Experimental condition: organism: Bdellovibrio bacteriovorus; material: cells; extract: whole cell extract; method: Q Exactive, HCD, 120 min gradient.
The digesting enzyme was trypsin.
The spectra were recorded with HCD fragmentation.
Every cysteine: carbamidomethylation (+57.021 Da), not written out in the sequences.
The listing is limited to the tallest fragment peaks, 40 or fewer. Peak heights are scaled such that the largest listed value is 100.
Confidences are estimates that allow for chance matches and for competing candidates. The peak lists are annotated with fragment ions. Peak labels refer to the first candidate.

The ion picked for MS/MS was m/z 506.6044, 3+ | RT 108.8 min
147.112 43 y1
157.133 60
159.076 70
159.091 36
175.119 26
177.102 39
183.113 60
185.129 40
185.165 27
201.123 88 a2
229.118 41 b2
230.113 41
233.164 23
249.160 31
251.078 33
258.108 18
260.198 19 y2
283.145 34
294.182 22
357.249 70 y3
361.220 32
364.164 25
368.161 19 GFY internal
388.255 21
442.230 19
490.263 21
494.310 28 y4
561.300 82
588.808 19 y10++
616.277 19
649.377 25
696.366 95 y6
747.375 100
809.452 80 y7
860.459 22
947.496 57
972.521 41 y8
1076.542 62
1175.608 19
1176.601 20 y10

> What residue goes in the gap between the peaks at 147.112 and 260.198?
Taking the difference yields 113.086, in agreement with leucine or isoleucine (L/I), residue mass 113.084.

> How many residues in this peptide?
The peptide is 13 residues long.

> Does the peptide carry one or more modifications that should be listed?
Nope.

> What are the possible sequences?
EVLGFYLSDHPLK [0.99]

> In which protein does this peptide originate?
DNA polymerase III subunit alpha (B9G79_08745, A0A1Z3N879, Bdellovibrio bacteriovorus), residues 956 to 968 (other genes whose proteins hold it: 3).